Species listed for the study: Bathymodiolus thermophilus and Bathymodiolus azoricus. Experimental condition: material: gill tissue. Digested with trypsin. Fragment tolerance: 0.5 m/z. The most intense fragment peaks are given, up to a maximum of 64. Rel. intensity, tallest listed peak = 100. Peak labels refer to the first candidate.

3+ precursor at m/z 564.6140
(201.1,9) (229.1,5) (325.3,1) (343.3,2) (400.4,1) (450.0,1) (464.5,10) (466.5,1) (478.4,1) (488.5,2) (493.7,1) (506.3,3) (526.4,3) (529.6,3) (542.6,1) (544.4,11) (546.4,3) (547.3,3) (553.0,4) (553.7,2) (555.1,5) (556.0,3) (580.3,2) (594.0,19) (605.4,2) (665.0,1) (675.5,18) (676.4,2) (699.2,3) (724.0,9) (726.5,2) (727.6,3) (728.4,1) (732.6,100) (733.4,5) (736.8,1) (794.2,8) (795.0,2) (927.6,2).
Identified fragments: 544.4 is y9++, 594.0 is y10++ +V, 675.5 is y11++ +Y, 732.6 is y12++ +N, 526.4 is y13+++ +L, 229.1 is b2 +DL, 506.3 is b4 +NY, 201.1 is a2
Assignment: DLNYVTDKYNYVGK (99%)
Modifications: none; Molecular formula: C77H114N18O25; Bond coverage: 5 of 13; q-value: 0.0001; Observed mass: 1690.820 Da